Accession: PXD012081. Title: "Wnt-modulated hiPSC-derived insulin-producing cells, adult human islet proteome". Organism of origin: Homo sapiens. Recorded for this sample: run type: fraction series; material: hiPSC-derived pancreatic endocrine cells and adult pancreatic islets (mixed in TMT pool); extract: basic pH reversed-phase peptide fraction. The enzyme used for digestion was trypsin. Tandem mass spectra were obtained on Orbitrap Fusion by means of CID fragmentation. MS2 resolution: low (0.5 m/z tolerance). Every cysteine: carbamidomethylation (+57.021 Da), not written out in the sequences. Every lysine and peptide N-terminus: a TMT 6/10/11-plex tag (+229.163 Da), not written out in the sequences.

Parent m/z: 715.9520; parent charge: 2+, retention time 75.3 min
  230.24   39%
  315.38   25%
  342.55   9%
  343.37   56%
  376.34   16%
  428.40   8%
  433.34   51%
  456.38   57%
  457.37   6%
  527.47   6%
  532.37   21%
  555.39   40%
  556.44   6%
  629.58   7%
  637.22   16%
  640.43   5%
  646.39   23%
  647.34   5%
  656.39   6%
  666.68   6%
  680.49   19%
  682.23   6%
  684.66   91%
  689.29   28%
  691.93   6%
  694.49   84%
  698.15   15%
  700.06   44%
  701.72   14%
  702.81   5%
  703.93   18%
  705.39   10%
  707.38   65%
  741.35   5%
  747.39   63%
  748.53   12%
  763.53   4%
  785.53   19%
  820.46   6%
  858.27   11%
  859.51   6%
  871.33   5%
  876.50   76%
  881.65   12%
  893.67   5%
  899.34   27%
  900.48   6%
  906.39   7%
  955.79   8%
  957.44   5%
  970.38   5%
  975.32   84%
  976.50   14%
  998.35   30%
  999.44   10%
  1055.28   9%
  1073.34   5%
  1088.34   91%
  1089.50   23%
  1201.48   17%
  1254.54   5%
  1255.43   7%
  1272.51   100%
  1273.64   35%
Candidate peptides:
1. IIVETNVGK	confident, 99%
Elemental formula: C59[13C]8H117N13[15N]2O18; Theoretical neutral mass: 1429.8910 Da; Share of listed intensity explained: 60%; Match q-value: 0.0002; From protein: Pancreatic triacylglycerol lipase (PNLIP, P16233); Organism: Homo sapiens; Neutral mass: 1429.889 Da; Residues the ladder does not order: none
Peak annotations: 1088.34 -> y8; 684.66 -> b4; 975.32 -> y7; 876.50 -> y6; 707.38 -> p-18^2; 747.39 -> y5; 456.38 -> b2; 343.37 -> b1; 433.34 -> y2; 555.39 -> b3; 899.34 -> b6; 315.38 -> a1; 1089.50 -> y8 13C; 646.39 -> y4; 532.37 -> y3; 785.53 -> b5; 376.34 -> y1; 976.50 -> y7 13C; 748.53 -> y5 13C; 881.65 -> b6-18; 428.40 -> a2; 457.37 -> b2 13C; 900.48 -> b6 13C; 527.47 -> a3; 656.39 -> a4; 556.44 -> b3 13C; 957.44 -> y7-18; 647.34 -> y4 13C